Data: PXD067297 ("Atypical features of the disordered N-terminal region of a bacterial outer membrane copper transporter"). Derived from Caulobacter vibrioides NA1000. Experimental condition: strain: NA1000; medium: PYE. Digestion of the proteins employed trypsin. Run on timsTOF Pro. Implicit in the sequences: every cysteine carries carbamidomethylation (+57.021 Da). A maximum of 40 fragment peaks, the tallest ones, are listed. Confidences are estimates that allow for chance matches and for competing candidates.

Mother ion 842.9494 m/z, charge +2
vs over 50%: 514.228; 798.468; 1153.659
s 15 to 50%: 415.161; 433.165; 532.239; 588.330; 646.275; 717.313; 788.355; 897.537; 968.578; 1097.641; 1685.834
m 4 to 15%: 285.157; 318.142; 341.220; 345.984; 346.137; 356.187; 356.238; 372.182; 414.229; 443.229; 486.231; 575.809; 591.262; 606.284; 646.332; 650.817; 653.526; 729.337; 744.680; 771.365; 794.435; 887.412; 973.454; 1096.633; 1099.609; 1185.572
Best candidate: (pyro)-QAYSVGGAAVPLPSASVK, almost certain, 99%
Formula: C76H121N19O24
Share of listed intensity explained: 73%
Bond coverage: 9 of 17
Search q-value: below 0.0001
Source protein: TonB-dependent receptor protein (CCNA_00224, A0A0H3C698)
Protein positions: 356-373
Taxon: Caulobacter vibrioides
Assigned peaks:
285.16: internal-VGGA
318.14: a3
346.14: b3
415.16: b4-H2O
433.17: b4
514.23: b5-H2O
532.24: b5
588.33: y6
646.28: b7
717.31: b8
788.36: b9
798.47: y8
887.41: b10
897.54: y9
968.58: y10
1096.63: y12
1153.66: y13